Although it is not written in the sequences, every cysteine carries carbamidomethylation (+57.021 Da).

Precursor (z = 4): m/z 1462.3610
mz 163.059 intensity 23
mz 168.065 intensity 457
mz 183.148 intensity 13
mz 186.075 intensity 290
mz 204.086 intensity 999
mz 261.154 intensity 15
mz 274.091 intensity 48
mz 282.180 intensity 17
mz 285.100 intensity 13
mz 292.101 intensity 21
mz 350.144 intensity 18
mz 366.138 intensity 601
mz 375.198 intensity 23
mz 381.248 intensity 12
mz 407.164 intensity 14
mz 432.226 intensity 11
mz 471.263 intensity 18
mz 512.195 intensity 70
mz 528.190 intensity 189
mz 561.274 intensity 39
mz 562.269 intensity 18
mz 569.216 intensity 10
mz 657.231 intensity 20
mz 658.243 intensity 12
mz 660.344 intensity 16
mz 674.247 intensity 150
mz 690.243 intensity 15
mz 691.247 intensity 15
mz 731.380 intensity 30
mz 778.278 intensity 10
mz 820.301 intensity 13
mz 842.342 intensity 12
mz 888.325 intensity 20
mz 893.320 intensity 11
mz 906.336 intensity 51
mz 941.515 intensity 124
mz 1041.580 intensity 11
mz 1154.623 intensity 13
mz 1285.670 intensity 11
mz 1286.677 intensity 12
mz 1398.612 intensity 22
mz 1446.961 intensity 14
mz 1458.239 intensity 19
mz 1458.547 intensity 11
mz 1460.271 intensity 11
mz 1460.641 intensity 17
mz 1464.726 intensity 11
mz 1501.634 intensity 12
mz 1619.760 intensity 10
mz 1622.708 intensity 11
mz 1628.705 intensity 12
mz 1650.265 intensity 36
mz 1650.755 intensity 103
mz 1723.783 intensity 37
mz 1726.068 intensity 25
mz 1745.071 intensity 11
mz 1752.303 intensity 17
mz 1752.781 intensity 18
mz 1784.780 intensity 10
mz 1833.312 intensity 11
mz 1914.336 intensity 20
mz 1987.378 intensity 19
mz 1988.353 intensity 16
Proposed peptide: no peptide assigned
Observed mass: 5845.415 Da

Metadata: enzyme=trypsin. Ions fragmented via HCD.